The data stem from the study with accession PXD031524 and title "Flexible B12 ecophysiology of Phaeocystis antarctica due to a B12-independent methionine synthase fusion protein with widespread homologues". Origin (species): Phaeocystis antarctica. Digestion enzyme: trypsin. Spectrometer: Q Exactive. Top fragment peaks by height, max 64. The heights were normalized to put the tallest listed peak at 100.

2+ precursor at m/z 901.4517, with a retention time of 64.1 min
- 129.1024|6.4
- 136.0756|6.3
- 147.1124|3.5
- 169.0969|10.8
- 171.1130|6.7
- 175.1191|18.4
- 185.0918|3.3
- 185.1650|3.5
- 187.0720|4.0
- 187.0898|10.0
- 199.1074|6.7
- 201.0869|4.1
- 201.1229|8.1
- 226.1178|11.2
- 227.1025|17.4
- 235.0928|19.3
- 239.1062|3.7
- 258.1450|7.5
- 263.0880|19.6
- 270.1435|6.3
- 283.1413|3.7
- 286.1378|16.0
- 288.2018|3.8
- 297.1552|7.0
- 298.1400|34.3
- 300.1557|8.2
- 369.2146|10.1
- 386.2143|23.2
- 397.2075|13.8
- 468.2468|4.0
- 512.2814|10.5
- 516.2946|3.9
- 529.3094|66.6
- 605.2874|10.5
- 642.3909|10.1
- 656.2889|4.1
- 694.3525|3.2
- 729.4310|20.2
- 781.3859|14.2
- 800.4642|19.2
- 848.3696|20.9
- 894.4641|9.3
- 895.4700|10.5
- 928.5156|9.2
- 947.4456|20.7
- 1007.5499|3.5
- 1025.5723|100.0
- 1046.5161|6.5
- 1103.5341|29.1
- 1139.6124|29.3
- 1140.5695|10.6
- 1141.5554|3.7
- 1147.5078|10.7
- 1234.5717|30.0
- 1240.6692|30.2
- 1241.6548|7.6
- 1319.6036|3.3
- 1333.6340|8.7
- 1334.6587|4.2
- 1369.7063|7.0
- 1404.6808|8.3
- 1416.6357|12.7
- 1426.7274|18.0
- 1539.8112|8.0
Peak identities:
mz,ion
175.1191,y1 +R
288.2018,y2 +I
529.3094,y5 +PGS
642.3909,y6 +L
729.4310,y7 +S
800.4642,y8 +A
928.5156,y9 +Q
1025.5723,y10 +P
1139.6124,y11 +N
1240.6692,y12 +T
1369.7063,y13 +E
1426.7274,y14 +G
1539.8112,y15 +L
263.0880,b2 +MM
512.2814,y5-NH3
1007.5499,y10-H2O
235.0928,a2
171.1130,int(LG)
187.0720,int(GE)
201.1229,int(SL)
226.1178,int(PQ)
258.1450,int(GSI)
297.1552,int(PQA)
300.1557,int(LGE)
369.2146,int(ASLP)
Suggested sequence: MMLGETNPQASLPGSIR (99%)
Modified residues: none
Formula: C75H128N22O25S2
Precursor error: +1.4 ppm
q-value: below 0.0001
Precursor neutral mass: 1800.889 Da
Stretches of unproven order: P13-S15
Probable second peptide in the scan: DGLVPATPDASEFDPNR, charge 2, m/z 900.92; its peaks: b3 286.1378, y3 386.2143, y10 1147.5078, y13 1416.6357